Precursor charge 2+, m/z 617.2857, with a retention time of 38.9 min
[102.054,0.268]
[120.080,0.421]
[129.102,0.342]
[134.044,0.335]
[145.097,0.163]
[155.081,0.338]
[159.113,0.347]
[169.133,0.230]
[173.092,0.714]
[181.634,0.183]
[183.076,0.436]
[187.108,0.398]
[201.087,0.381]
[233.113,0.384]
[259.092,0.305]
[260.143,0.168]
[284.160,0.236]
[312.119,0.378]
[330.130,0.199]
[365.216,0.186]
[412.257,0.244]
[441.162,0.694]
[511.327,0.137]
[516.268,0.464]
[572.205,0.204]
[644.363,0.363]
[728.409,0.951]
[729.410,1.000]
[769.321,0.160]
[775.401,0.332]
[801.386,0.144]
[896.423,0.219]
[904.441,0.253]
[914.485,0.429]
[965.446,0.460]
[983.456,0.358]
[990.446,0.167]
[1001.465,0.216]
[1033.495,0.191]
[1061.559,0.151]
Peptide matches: {"EAEEMKPVSVD": "99%"}
Calculated mass: 1232.5595 Da
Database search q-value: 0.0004
Fragment annotation:
[102.054,0.268] = a(1)
[120.080,0.421] = ?
[129.102,0.342] = ?
[134.044,0.335] = y(1)
[145.097,0.163] = ?
[155.081,0.338] = ?
[159.113,0.347] = int(VS-CO)
[169.133,0.230] = ?
[173.092,0.714] = a(2)
[181.634,0.183] = ?
[183.076,0.436] = b(2)-H2O
[187.108,0.398] = int(VS)
[201.087,0.381] = b(2)
[233.113,0.384] = y(2)
[259.092,0.305] = int(EE)
[260.143,0.168] = int(MK)
[284.160,0.236] = int(PVS)
[312.119,0.378] = b(3)-H2O
[330.130,0.199] = b(3)
[365.216,0.186] = ?
[412.257,0.244] = int(KPVS)
[441.162,0.694] = b(4)-H2O
[511.327,0.137] = ?
[516.268,0.464] = y(5)
[572.205,0.204] = b(5)-H2O
[644.363,0.363] = y(6)
[728.409,0.951] = ?
[729.410,1.000] = ?
[769.321,0.160] = ?
[775.401,0.332] = y(7)
[801.386,0.144] = ?
[896.423,0.219] = b(8)-H2O
[904.441,0.253] = y(8)
[914.485,0.429] = ?
[965.446,0.460] = ?
[983.456,0.358] = b(9)-H2O
[990.446,0.167] = ?
[1001.465,0.216] = b(9)
[1033.495,0.191] = y(9)
[1061.559,0.151] = ?

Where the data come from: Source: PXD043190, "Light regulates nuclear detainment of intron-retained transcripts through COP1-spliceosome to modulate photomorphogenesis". The sample originates from Arabidopsis thaliana. The sample: genotype: DCS1 overexpression (YFP tag); treatment: immunoprecipitation bait DCS1 (YFP tag). The digesting enzyme was trypsin. The instrument was Orbitrap Fusion, and the fragmentation method was HCD.